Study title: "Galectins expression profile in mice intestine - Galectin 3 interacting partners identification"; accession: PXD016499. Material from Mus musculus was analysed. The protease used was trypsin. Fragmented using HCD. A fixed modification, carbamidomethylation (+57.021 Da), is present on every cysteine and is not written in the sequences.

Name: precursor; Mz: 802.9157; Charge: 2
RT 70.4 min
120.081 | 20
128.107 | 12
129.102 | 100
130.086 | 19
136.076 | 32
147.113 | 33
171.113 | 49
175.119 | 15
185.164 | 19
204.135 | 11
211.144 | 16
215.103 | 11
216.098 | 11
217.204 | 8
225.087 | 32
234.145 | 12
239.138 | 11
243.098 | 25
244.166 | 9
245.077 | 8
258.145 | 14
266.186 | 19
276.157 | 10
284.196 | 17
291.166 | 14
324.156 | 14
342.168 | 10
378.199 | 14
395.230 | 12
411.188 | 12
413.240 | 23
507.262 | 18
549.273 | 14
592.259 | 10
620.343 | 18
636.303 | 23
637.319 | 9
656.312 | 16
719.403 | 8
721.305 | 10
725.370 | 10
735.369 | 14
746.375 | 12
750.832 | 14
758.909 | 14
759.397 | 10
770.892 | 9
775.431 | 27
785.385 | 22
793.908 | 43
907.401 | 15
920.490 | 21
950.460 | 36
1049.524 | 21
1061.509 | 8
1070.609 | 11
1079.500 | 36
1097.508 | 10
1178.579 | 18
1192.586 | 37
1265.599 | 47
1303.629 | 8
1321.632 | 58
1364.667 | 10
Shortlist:
* [Acetyl]-LKELESQVSCLEK | 85%
* something else | 15%
Mods: acetylation on the N-terminus | Calculated mass: 1603.8127 Da | Share of listed intensity explained: 43% | Cleavages seen: 10 of 12 | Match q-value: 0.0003 | Source protein: Ribosome-binding protein 1 (Rrbp1, Q99PL5) | Protein positions: 1189-1201 | Protein's organism: Mus musculus | Order not fixed by the main ion series: S6-Q7, C10-L11
Peak annotations: a1 at 128.107, y1-H2O at 129.102, y1-NH3 at 130.086, y1 at 147.113, y2-H2O at 258.145, b2-H2O at 266.186, y2 at 276.157, b2 at 284.196, b3-H2O at 395.230, b3 at 413.240, y4 at 549.273, y5 at 636.303, y12++ at 725.370, y6 at 735.369, precursor-H2O++ at 793.908, y8 at 950.460, y9 at 1079.500, y10 at 1192.586, y11-H2O at 1303.629, y11 at 1321.632